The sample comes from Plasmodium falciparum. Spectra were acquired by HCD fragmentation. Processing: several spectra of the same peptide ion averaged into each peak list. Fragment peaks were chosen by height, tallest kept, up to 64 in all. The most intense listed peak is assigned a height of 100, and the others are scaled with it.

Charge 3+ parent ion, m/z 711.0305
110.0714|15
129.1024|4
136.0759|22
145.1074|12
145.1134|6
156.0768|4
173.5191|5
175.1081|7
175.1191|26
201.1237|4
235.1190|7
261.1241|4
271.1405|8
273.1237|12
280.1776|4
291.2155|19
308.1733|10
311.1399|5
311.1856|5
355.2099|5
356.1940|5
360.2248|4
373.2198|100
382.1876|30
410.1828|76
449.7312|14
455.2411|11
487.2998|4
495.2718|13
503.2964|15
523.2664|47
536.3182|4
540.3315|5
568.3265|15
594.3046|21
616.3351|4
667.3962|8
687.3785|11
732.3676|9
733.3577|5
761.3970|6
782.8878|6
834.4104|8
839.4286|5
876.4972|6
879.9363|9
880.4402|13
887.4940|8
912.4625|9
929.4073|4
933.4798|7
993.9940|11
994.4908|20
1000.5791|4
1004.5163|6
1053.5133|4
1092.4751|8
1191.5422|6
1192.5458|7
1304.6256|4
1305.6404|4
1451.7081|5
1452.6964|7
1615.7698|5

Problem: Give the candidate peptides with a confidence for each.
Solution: (+144.10)-YFIVYSYYRPFDPTR (99%)

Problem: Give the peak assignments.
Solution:
136.0759 → immonium Y
145.1074 → tag ion
175.1191 → y_1
280.1776 → a_1
308.1733 → b_1
355.2099 → y_3-H2O
356.1940 → y_3-NH3
360.2248 → FIV internal
373.2198 → y_3
455.2411 → b_2
540.3315 → a_3
568.3265 → b_3
667.3962 → b_4
732.3676 → y_6
879.9363 → b_12²⁺
880.4402 → b_12²⁺+i
912.4625 → y_14²⁺

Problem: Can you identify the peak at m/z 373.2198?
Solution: m/z 373.2198 is y_3: the last 3 residues (PTR), charge 1+.

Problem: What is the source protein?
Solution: Falstatin (ICP, Q8I333), residues 387 to 401.

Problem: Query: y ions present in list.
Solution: y1, y3, y6 and y14.